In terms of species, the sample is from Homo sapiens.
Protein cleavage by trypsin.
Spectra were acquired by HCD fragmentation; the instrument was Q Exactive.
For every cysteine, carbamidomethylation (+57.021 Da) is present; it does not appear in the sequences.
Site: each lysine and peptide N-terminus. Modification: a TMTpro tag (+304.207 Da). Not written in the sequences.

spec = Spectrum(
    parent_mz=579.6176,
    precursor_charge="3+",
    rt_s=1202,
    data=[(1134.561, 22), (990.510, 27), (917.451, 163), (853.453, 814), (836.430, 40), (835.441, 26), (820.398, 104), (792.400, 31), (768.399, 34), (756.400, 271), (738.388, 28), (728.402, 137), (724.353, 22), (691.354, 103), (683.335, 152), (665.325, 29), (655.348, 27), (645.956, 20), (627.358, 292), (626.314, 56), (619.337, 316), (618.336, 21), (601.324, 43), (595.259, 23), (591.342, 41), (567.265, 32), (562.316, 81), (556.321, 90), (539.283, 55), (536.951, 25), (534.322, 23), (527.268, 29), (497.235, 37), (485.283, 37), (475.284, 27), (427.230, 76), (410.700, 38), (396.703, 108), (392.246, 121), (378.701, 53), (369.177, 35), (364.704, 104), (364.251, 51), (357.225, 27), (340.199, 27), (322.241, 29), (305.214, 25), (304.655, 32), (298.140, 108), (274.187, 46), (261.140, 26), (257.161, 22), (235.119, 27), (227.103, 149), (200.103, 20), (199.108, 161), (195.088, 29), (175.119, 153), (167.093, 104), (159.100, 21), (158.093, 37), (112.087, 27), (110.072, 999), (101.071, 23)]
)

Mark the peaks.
[(175.119, "y1"), (274.187, "y2"), (691.354, "y6"), (392.246, "b1"), (539.283, "b2"), (626.314, "b3"), (683.335, "b4"), (820.398, "b5"), (410.700, "b5++"), (917.451, "b6"), (158.093, "y1-NH3"), (257.161, "y2-NH3"), (357.225, "y3-CH4SO"), (485.283, "y4-CH4SO"), (556.321, "y5-CH4SO"), (627.358, "y6-CH4SO"), (756.400, "y7-CH4SO"), (853.453, "y8-CH4SO"), (990.510, "y9-CH4SO"), (1134.561, "y11-CH4SO"), (475.284, "b2-CH4SO"), (562.316, "b3-CH4SO"), (619.337, "b4-CH4SO"), (665.325, "b4-H2O"), (364.251, "a1"), (792.400, "a5"), (298.140, "int(PEA)"), (369.177, "int(PEAA)"), (497.235, "int(PEAAQ)"), (101.071, "imm(Q)"), (110.072, "imm(H)"), (112.087, "imm(R-NH3)"), (305.214, "intact tag")]

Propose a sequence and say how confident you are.
SM[+15.9949]SGHPEAAQM[+15.9949]VR (99%)

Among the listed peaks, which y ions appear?
y1, y2 and y6.

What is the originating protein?
Cytoskeleton-associated protein 5 (CKAP5, Q14008), residues 1469 to 1481.

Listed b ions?
b1, b2, b3, b4, b5 and b6.

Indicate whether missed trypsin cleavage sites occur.
Zero.